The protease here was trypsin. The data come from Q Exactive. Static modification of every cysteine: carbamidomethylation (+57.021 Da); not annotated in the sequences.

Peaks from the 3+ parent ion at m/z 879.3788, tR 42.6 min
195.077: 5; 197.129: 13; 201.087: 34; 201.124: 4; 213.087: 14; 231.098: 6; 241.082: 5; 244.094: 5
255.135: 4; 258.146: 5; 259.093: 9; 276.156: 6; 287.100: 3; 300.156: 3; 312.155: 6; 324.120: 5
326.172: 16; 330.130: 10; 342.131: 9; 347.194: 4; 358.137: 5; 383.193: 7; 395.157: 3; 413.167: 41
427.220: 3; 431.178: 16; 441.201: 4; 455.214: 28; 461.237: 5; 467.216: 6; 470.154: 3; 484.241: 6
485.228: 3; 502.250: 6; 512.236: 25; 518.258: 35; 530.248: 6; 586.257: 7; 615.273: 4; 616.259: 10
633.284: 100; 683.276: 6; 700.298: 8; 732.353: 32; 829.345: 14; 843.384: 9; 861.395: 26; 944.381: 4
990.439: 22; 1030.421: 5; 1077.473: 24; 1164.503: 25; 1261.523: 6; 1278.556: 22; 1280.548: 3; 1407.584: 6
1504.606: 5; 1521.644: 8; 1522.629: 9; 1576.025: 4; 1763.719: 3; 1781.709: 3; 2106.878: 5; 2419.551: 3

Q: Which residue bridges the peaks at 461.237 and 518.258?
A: It works out to 57.021, which fits glycine (G) (residue mass 57.021).

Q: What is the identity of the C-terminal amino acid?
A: Lysine, K.

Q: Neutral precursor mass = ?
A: It comes to 2635.115 Da, via (m/z − 1.00728) × 3.

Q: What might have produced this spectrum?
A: AEETVPVEEMNENSSEEVN[+0.9840]GNAEK, probability 99%

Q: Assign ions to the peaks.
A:
* 197.13 = VP internal
* 201.09 = b2
* 201.12 = TV internal
* 213.09 = ET-H2O internal
* 231.10 = ET internal
* 241.08 = EE-H2O internal
* 244.09 = NE internal
* 258.15 = y2-H2O
* 259.09 = EE internal
* 276.16 = y2
* 287.10 = N[+0.9840]GN internal
* 326.17 = PVE internal
* 330.13 = b3
* 347.19 = y3
* 358.14 = NEN internal
* 413.17 = b4-H2O
* 427.22 = ETVP internal
* 431.18 = b4
* 455.21 = PVEE internal
* 461.24 = y4
* 502.25 = a5
* 512.24 = b5-H2O
* 518.26 = y5
* 530.25 = b5
* 586.26 = PVEEM internal
* 615.27 = y6-H2O
* 616.26 = y6-NH3
* 633.28 = y6
* 700.30 = PVEEMN internal
* 732.35 = y7
* 843.38 = y8-H2O
* 861.40 = y8
* 990.44 = y9
* 1077.47 = y10
* 1164.50 = y11
* 1261.52 = y12-NH3
* 1278.56 = y12
* 1407.58 = y13
* 1504.61 = y14-NH3
* 1521.64 = y14
* 1763.72 = y16-H2O
* 1781.71 = y16
* 2106.88 = y19

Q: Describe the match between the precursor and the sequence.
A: The theoretical value, m/z 879.3766, yields a relative error of +2.5 ppm.

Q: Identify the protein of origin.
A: Treponemal membrane protein A (tmpA, P29721, Treponema phagedenis), residues 308 to 331 (other genes whose proteins hold it: 1).

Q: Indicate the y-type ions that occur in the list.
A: y2, y3, y4, y5, y6, y7, y8, y9, y10, y11, y12, y13, y14, y16 and y19.

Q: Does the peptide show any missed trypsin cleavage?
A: Missed sites: 0.